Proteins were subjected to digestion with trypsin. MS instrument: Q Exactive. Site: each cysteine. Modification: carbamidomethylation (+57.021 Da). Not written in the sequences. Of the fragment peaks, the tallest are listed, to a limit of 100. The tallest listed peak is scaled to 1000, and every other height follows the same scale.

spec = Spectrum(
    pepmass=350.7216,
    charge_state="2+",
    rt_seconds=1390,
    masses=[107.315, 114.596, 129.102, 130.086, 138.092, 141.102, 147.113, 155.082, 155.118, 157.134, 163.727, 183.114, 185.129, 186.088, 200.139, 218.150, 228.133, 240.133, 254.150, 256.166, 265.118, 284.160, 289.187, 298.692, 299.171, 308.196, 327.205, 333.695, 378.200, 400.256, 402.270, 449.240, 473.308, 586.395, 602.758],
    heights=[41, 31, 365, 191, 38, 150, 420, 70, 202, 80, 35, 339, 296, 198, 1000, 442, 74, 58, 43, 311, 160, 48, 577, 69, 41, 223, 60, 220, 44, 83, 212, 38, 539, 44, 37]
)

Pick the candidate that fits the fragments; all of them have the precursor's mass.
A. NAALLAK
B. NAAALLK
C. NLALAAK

C, that is, NLALAAK.

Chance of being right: 99%
Peaks accounted for: 200.139 = a2, 289.187 = y3, 473.308 = y5, 218.150 = y2, 147.113 = y1, 129.102 = y1-H2O, 256.166 = int ALA, 185.129 = int LA, 402.270 = y4, 130.086 = y1-NH3, 157.134 = int LA-CO, 228.133 = b2, 327.205 = int ALAA, 586.395 = y6, 299.171 = b3